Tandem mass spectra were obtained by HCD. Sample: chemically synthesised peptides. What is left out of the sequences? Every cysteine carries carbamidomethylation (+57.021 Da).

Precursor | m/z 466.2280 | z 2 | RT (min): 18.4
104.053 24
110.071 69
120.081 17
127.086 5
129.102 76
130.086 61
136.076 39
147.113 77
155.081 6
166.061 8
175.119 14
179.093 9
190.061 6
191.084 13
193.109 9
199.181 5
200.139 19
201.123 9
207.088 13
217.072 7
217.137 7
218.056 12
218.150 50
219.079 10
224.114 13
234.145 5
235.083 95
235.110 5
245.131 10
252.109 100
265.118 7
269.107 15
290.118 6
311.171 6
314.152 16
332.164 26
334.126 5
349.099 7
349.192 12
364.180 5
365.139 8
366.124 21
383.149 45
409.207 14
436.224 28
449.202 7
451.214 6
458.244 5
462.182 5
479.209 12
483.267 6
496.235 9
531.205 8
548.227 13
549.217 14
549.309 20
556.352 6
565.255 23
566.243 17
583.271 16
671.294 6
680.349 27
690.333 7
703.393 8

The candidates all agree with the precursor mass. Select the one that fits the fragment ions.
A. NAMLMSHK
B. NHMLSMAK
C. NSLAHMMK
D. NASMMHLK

Option B, NHMLSMAK. How many b and y ions match? 2 for A, 11 for B, 2 for C and 2 for D.

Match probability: 99%
Explained peaks: {"imm. M": 104.053, "imm. H": 110.071, "y1-H2O": 129.102, "y1-NH3": 130.086, "y1": 147.113, "int SM-CO": 191.084, "y2-H2O": 200.139, "y2-NH3": 201.123, "int ML-CO": 217.137, "y2": 218.150, "int SM": 219.079, "a2": 224.114, "b2-NH3": 235.083, "int ML": 245.131, "b2": 252.109, "int HM": 269.107, "int SMA": 290.118, "y3-NH3": 332.164, "y3": 349.192, "b3-H2O": 365.139, "b3-NH3": 366.124, "b3": 383.149, "y7++": 409.207, "y4": 436.224, "b4-NH3": 479.209, "b4": 496.235, "y5": 549.309, "b5-H2O": 565.255, "b5-NH3": 566.243, "b5": 583.271, "y6": 680.349}